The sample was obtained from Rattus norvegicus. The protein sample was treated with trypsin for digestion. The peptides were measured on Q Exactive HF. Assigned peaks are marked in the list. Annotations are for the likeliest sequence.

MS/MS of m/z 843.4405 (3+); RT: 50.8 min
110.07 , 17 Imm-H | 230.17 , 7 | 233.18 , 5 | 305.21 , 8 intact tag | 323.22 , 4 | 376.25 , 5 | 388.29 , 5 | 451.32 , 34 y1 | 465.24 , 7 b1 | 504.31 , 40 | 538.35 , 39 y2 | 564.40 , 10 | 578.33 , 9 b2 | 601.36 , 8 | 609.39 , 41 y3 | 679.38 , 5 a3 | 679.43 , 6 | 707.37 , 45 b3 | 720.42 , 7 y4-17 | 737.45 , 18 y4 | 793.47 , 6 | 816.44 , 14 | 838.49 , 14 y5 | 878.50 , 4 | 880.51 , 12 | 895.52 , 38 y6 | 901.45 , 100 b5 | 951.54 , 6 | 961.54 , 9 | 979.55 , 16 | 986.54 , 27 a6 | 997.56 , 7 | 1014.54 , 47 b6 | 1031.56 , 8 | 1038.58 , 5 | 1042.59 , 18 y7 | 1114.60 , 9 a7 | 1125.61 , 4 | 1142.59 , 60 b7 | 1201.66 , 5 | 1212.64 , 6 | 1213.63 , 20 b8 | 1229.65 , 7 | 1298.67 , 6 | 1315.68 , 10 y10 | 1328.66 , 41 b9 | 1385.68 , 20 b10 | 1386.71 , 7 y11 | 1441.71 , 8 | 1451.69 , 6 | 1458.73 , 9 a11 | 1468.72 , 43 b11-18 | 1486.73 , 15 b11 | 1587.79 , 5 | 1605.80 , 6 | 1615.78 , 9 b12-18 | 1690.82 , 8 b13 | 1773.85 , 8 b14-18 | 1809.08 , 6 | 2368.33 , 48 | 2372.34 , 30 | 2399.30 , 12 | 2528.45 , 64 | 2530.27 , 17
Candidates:
1) (tmtpro)-C(cam)LEHGIQADGTFGTQASK(tmtpro) 99%
Mods: a TMTpro tag on the N-terminus, carbamidomethylation on C1 and a TMTpro tag on K18
Monoisotopic mass: 2527.2986 Da
Intensity explained: 64%
Bonds covered: 16 of 17
Observed mass: 2527.300 Da
Peptide ends: one end was not made by the enzyme
Order taken from the database: H4-G5